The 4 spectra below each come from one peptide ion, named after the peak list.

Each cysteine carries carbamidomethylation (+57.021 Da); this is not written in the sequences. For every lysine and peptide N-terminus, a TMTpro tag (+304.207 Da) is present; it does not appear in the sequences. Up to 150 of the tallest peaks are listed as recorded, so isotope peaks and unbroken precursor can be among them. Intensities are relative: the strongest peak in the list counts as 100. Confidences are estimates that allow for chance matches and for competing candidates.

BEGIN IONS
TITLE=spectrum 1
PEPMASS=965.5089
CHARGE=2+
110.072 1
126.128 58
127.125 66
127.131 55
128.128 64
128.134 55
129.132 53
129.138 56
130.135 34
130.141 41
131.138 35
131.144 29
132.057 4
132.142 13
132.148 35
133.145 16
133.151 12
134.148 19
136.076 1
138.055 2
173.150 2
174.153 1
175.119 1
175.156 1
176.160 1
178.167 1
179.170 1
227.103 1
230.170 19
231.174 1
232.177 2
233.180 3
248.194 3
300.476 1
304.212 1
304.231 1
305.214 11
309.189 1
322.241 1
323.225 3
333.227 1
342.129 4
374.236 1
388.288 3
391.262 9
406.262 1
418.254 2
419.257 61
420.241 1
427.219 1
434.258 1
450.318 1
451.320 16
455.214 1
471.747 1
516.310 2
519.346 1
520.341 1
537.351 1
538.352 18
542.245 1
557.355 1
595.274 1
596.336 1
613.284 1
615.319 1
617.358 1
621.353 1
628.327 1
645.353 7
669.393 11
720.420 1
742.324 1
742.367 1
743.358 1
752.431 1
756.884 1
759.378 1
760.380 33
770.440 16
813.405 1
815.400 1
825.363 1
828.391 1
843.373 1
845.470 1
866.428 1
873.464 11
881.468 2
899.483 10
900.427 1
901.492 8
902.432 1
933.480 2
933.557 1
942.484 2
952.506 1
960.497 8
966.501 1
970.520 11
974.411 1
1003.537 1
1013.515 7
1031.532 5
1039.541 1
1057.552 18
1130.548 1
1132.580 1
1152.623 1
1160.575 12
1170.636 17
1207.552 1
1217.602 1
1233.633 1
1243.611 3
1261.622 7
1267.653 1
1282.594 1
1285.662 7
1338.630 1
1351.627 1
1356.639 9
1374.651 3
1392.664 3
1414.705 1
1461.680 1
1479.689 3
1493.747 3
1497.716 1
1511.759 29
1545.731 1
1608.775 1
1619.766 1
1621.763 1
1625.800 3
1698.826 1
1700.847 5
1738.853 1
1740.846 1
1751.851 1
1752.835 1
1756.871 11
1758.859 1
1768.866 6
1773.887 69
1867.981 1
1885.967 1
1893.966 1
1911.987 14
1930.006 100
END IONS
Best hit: NPEDLSAETMSK (prob. 99%)
Annotation: y1 at 451.32, y2 at 538.35, y3 at 669.39, y4 at 770.44, y5 at 899.48, y6 at 970.52, y7 at 1057.55, y8 at 1170.64, y9 at 1285.66, y10 at 1414.71, y11 at 1511.76, b1 at 419.26, b2 at 516.31, b3 at 645.35, b4 at 760.38, b5 at 873.46, b6 at 960.50, b7 at 1031.53, b8 at 1160.58, b9 at 1261.62, b10 at 1392.66, b11 at 1479.69, y2-H2O at 520.34, y4-H2O at 752.43, y5-H2O at 881.47, y6-H2O at 952.51, y7-H2O at 1039.54, y8-H2O at 1152.62, y9-H2O at 1267.65, y11-H2O at 1493.75, b3-NH3 at 628.33, b4-H2O at 742.37, b4-NH3 at 743.36, b6-H2O at 942.48, b7-H2O at 1013.52, b9-H2O at 1243.61, b10-H2O at 1374.65, b11-H2O at 1461.68, a1 at 391.26, a3 at 617.36, a5 at 845.47, a7 at 1003.54, a8 at 1132.58, a9 at 1233.63, parent at 1930.01, PE internal at 227.10, PED internal at 342.13, PEDL internal at 455.21, PEDLS internal at 542.25, PEDLSA internal at 613.28, intact tag at 305.21, tag reporter at 126.13, tag reporter at 127.13, tag reporter at 127.13, tag reporter at 128.13, tag reporter at 128.13, tag reporter at 129.13, tag reporter at 129.14, tag reporter at 130.14, tag reporter at 130.14, tag reporter at 131.14, tag reporter at 131.14, tag reporter at 132.14, tag reporter at 132.15, tag reporter at 133.15, tag reporter at 133.15, tag reporter at 134.15

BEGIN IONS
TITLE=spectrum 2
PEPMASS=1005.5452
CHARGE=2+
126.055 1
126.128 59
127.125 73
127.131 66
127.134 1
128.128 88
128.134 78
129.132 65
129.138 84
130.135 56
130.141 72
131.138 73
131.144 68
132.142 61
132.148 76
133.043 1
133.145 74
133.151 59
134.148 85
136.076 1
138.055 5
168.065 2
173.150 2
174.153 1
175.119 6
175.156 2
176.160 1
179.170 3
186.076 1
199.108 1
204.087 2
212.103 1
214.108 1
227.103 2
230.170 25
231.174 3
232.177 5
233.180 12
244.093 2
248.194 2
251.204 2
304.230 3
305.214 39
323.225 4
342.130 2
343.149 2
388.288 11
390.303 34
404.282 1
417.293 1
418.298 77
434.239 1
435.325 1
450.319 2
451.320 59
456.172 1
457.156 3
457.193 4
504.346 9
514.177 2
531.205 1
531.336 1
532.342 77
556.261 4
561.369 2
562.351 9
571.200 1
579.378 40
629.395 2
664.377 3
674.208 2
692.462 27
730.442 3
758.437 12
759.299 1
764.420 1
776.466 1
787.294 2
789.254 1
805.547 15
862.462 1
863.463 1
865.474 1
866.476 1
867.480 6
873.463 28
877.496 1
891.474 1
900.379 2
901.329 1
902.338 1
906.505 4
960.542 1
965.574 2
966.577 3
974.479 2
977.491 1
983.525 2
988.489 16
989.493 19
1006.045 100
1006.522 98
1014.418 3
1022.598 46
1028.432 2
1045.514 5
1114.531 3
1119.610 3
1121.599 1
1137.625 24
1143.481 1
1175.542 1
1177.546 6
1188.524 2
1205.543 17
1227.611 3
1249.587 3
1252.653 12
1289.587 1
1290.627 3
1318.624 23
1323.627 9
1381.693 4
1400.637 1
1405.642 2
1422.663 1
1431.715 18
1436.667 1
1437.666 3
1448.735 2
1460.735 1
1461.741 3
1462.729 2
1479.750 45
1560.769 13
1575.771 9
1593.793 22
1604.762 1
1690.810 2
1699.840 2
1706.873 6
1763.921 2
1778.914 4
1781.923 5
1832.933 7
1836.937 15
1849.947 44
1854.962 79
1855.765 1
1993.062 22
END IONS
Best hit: INPEDDGCLLQK (prob. 99%)
Annotation: y1 at 451.32, y2 at 579.38, y3 at 692.46, y4 at 805.55, y5 at 965.57, y6 at 1022.60, y7 at 1137.63, y8 at 1252.65, y9 at 1381.69, b1 at 418.30, b2 at 532.34, b3 at 629.40, b4 at 758.44, b5 at 873.46, b6 at 988.49, b7 at 1045.51, b8 at 1205.54, b9 at 1318.62, b10 at 1431.72, y2-H2O at 561.37, y2-NH3 at 562.35, y7-H2O at 1119.61, y10-H2O at 1460.74, y11-NH3 at 1575.77, b8-NH3 at 1188.52, a1 at 390.30, a2 at 504.35, a4 at 730.44, a8 at 1177.55, a9 at 1290.63, PE-CO internal at 199.11, NP internal at 212.10, PE internal at 227.10, PED internal at 342.13, NPED internal at 456.17, PEDD internal at 457.16, PEDDG internal at 514.18, PEDDGC internal at 674.21, immonium C(cam) at 133.04, intact tag at 305.21, tag reporter at 126.13, tag reporter at 127.13, tag reporter at 127.13, tag reporter at 127.13, tag reporter at 128.13, tag reporter at 128.13, tag reporter at 129.13, tag reporter at 129.14, tag reporter at 130.14, tag reporter at 130.14, tag reporter at 131.14, tag reporter at 131.14, tag reporter at 132.14, tag reporter at 132.15, tag reporter at 133.15, tag reporter at 133.15, tag reporter at 134.15, b6 13C at 989.49

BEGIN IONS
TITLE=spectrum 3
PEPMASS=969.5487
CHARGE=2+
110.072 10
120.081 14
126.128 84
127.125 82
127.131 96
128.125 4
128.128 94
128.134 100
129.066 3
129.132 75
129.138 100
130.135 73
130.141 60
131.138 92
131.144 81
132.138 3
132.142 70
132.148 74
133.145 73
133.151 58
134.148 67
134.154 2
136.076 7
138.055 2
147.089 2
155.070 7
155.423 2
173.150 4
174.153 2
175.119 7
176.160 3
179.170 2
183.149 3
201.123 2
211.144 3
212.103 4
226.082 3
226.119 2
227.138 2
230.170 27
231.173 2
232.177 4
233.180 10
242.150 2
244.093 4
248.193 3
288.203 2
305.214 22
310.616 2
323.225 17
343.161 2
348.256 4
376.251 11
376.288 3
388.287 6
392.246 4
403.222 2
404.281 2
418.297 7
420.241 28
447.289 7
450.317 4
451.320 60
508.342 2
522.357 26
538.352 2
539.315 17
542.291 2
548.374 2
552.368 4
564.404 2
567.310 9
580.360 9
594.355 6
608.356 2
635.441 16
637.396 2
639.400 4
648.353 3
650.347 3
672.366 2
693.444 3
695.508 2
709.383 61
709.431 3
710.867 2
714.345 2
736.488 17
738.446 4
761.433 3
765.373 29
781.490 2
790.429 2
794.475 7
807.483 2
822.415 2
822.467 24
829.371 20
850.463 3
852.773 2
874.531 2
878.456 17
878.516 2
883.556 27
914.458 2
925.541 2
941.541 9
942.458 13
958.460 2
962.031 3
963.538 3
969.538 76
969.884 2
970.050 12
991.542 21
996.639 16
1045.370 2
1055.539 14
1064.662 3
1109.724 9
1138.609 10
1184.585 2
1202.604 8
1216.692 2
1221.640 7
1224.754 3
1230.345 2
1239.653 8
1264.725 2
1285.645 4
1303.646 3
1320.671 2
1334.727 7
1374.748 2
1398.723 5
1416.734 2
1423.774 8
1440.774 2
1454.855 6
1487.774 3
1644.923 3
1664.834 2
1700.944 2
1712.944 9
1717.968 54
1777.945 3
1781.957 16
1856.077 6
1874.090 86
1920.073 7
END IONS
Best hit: DFM(+15.99)DIIFTLAK (prob. 99%)
Annotation: y1 at 451.32, y2 at 522.36, y3 at 635.44, y4 at 736.49, y5 at 883.56, y6 at 996.64, y7 at 1109.72, y8 at 1224.75, b1 at 420.24, b2 at 567.31, b3 at 714.35, b4 at 829.37, b5 at 942.46, b6 at 1055.54, b7 at 1202.60, b8 at 1303.65, b9 at 1416.73, b10 at 1487.77, y10-CH4SO at 1454.86, b3-CH4SO at 650.35, b4-CH4SO at 765.37, b5-CH4SO at 878.46, b6-CH4SO at 991.54, b7-CH4SO at 1138.61, b8-CH4SO at 1239.65, b8-H2O at 1285.65, b9-H2O at 1398.72, b10-CH4SO at 1423.77, a1 at 392.25, a2 at 539.32, a5 at 914.46, immonium F at 120.08, intact tag at 305.21, tag reporter at 126.13, tag reporter at 127.13, tag reporter at 127.13, tag reporter at 128.13, tag reporter at 128.13, tag reporter at 128.13, tag reporter at 129.13, tag reporter at 129.14, tag reporter at 130.14, tag reporter at 130.14, tag reporter at 131.14, tag reporter at 131.14, tag reporter at 132.14, tag reporter at 132.14, tag reporter at 132.15, tag reporter at 133.15, tag reporter at 133.15, tag reporter at 134.15, tag reporter at 134.15

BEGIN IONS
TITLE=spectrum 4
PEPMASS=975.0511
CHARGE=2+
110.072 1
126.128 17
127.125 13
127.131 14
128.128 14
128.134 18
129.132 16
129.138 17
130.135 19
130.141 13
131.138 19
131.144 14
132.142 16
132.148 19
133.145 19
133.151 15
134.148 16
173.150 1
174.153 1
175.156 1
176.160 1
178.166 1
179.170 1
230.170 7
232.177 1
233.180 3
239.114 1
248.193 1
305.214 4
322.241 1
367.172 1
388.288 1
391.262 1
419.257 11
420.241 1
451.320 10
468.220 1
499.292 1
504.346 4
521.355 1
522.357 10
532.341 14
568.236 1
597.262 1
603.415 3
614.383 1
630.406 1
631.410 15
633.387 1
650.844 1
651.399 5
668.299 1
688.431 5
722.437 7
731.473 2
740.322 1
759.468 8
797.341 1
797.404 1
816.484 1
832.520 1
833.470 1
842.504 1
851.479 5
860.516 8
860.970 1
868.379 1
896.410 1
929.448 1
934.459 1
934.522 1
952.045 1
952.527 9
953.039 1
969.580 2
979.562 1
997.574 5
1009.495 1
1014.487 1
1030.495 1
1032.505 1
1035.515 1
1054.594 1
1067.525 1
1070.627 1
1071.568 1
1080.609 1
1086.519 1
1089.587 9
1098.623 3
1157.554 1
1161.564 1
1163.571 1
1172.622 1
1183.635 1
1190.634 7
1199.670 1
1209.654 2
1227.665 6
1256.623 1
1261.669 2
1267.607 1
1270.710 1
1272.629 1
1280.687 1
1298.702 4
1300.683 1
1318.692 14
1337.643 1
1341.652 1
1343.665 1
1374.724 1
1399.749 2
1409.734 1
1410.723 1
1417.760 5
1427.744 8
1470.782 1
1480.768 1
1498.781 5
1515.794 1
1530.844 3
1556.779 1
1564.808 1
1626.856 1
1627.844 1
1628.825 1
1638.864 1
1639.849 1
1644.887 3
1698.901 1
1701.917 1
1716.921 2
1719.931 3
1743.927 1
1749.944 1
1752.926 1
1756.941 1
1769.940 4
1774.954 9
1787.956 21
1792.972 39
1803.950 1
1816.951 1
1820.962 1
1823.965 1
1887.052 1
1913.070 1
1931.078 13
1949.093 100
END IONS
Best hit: NLVGATHTEAEAK (prob. 99%)
Annotation: y1 at 451.32, y2 at 522.36, y3 at 651.40, y4 at 722.44, y5 at 851.48, y6 at 952.53, y7 at 1089.59, y8 at 1190.63, y9 at 1261.67, y10 at 1318.69, y11 at 1417.76, y12 at 1530.84, b1 at 419.26, b2 at 532.34, b3 at 631.41, b4 at 688.43, b5 at 759.47, b6 at 860.52, b7 at 997.57, b7++ at 499.29, b8 at 1098.62, b9 at 1227.67, b10 at 1298.70, b11 at 1427.74, b12 at 1498.78, y3-H2O at 633.39, y5-H2O at 833.47, y6-H2O at 934.52, y7-H2O at 1071.57, y8-H2O at 1172.62, y10-H2O at 1300.68, y10-H2O++ at 650.84, y11-H2O at 1399.75, b3-NH3 at 614.38, b6-H2O at 842.50, b7-H2O at 979.56, b8-H2O at 1080.61, b9-H2O at 1209.65, b10-H2O at 1280.69, b11-H2O at 1409.73, b12-H2O at 1480.77, a1 at 391.26, a2 at 504.35, a3 at 603.42, a5 at 731.47, a6 at 832.52, a7 at 969.58, a8 at 1070.63, a9 at 1199.67, a10 at 1270.71, a12 at 1470.78, parent at 1949.09, TH internal at 239.11, GATH internal at 367.17, immonium H at 110.07, intact tag at 305.21, tag reporter at 126.13, tag reporter at 127.13, tag reporter at 127.13, tag reporter at 128.13, tag reporter at 128.13, tag reporter at 129.13, tag reporter at 129.14, tag reporter at 130.14, tag reporter at 130.14, tag reporter at 131.14, tag reporter at 131.14, tag reporter at 132.14, tag reporter at 132.15, tag reporter at 133.15, tag reporter at 133.15, tag reporter at 134.15

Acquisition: Taxon: Python bivittatus. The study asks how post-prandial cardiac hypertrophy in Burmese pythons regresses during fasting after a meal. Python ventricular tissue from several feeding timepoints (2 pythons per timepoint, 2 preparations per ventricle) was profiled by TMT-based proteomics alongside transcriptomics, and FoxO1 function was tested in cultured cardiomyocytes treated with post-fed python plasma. Digestion: trypsin. Spectrometer: Q Exactive HF-X. Charge deconvolution was applied to those fragments whose charge was readable.